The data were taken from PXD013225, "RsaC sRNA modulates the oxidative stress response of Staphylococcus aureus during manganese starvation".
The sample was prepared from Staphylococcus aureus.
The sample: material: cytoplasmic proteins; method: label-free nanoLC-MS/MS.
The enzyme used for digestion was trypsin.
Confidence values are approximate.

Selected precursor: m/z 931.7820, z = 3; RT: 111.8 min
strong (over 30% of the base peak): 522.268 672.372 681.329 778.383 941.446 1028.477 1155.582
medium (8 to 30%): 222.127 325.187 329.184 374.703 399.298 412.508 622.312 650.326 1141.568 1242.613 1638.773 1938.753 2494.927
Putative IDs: {"GGLTGNITKESNYSETISYQQPSYR": "fairly high"}
Mods: none | Molecular formula: C120H185N33O44 | Precursor mass error: -0.4 ppm | Share of listed intensity explained: 64% | Cleavages seen: 8 of 24 | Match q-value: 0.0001 | Protein match: Uncharacterized leukocidin-like protein 1 (SAV2004, Q99SN8) | Organism: Staphylococcus aureus | Neutral mass: 2792.324 Da | Order not shown by the fragments: G1-T4, G5-E15, P22-R25
Matched peaks:
b4	329.184
y4	522.268
y5	650.326
y6	778.383
y7	941.446
y8	1028.477
y9	1141.568
b12-NH3	1155.582
y10	1242.613